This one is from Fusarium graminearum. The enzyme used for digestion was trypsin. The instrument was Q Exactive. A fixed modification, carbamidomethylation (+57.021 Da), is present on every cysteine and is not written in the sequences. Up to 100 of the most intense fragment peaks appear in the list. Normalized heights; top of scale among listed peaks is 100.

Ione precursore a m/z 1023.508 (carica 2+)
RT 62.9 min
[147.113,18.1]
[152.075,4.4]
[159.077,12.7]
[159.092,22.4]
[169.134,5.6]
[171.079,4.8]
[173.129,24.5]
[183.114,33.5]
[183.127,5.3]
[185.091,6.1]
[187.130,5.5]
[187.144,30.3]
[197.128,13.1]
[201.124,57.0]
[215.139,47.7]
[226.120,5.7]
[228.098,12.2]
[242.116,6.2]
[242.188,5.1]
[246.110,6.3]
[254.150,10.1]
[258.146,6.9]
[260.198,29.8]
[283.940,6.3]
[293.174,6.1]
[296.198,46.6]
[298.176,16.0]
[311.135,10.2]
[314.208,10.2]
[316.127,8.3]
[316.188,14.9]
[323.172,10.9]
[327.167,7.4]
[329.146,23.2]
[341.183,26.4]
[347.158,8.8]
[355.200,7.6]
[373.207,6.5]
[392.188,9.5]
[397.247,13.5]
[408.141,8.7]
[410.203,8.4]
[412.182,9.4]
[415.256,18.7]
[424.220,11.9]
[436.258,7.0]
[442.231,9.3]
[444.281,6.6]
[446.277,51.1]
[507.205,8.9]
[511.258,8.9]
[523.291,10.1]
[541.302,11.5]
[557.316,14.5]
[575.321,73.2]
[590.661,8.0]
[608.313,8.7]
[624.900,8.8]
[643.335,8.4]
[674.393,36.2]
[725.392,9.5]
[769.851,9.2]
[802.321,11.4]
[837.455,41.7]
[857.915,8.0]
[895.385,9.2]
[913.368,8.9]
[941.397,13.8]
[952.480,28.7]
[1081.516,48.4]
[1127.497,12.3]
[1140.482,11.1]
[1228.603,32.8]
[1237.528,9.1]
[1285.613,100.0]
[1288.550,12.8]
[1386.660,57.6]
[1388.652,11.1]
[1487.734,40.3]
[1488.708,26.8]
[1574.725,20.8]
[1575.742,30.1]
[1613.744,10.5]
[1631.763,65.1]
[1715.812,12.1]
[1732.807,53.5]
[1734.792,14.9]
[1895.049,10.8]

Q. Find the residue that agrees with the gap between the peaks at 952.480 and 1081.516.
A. Peak-to-peak difference 129.036; matches glutamate (E), residue mass 129.043.

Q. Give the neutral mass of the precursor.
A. Multiplying (m/z − 1.00728) by 2 gives a neutral mass of 2045.001 Da.

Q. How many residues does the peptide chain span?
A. 18 residues long.

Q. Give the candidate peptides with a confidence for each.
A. VTITGSTTGFEDYVEWLK (confident, 99%)

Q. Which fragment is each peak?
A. 147.113 [y(1)+]; 260.198 [y(2)+]; 446.277 [y(3)+]; 575.321 [y(4)+]; 674.393 [y(5)+]; 837.455 [y(6)+]; 952.480 [y(7)+]; 1081.516 [y(8)+]; 1228.603 [y(9)+]; 1285.613 [y(10)+]; 1386.660 [y(11)+]; 1631.763 [y(14)+]; 1732.807 [y(15)+]; 201.124 [b(2)+]; 314.208 [b(3)+]; 415.256 [b(4)+]; 242.188 [y(2)-H2O+]; 557.316 [y(4)-H2O+]; 1613.744 [y(14)-H2O+]; 183.114 [b(2)-H2O+]; 296.198 [b(3)-H2O+]; 397.247 [b(4)-H2O+]; 541.302 [b(6)-H2O+]; 173.129 [a(2)+]; 159.077 [internal TG]; 187.144 [internal TI-CO]; 197.128 [internal TI-H2O]; 215.139 [internal TI]; 228.098 [internal TGS-H2O]; 246.110 [internal TGS]; 298.176 [internal TIT-H2O]; 316.127 [internal EW]; 316.188 [internal TIT]; 347.158 [internal TGST]; 373.207 [internal TITG]; 408.141 [internal EDY]; 159.092 [immonium W]

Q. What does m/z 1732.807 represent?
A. The m/z 1732.807 peak is y(15)+, meaning the last 15 residues (TGSTTGFEDYVEWLK), charge 1+.

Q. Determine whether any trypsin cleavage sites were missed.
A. Zero.

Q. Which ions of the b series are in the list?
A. b2, b3 and b4.